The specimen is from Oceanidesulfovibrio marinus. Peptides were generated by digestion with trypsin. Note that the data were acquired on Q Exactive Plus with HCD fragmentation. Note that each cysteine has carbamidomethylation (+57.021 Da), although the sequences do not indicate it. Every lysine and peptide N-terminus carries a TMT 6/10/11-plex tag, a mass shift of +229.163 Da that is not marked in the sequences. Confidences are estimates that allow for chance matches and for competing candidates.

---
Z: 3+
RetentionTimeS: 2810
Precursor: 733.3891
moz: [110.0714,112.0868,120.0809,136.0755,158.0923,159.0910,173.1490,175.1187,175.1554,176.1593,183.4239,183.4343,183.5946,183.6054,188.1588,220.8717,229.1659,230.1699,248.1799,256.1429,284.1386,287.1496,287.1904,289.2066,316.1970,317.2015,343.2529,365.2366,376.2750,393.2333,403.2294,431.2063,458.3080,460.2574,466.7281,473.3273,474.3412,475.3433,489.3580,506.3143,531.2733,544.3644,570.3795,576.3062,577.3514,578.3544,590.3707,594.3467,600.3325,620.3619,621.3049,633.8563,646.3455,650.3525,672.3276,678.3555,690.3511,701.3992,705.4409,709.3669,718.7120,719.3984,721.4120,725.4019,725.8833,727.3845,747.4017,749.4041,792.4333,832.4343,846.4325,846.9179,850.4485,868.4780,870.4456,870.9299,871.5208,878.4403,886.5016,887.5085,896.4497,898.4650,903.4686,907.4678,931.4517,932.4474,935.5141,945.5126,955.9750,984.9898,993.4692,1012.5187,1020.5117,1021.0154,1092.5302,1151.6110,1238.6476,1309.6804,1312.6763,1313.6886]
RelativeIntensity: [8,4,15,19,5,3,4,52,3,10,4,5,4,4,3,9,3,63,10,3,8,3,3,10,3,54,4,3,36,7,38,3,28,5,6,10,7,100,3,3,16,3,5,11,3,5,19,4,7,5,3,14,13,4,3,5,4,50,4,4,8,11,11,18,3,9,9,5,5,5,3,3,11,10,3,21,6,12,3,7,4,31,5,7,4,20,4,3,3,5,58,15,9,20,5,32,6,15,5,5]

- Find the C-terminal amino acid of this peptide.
  Arginine, written R.

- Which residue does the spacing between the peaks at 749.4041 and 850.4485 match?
  Spacing 101.0444 -> threonine (T), residue mass 101.0477.

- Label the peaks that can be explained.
  * 112.0868 = imm. R-NH3
* 120.0809 = imm. F
* 136.0755 = imm. Y
* 158.0923 = y(1)-NH3
* 175.1187 = y(1)
* 230.1699 = cleaved tag
* 403.2294 = y(3)
* 460.2574 = b(2)
* 466.7281 = y(8)²⁺
* 633.8563 = b(9)²⁺
* 672.3276 = y(6)
* 721.4120 = a(5)
* 727.3845 = p-H2O³⁺
* 749.4041 = b(5)
* 792.4333 = b(12)²⁺
* 832.4343 = b(6)-H2O
* 850.4485 = b(6)
* 898.4650 = b(14)²⁺
* 932.4474 = y(8)
* 945.5126 = b(7)-H2O
* 1012.5187 = b(16)²⁺

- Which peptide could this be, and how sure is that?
  TEAFATLFRPYGPDVER
P(correct): 0.99

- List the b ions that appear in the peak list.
  b2, b5, b6, b9, b12, b14 and b16.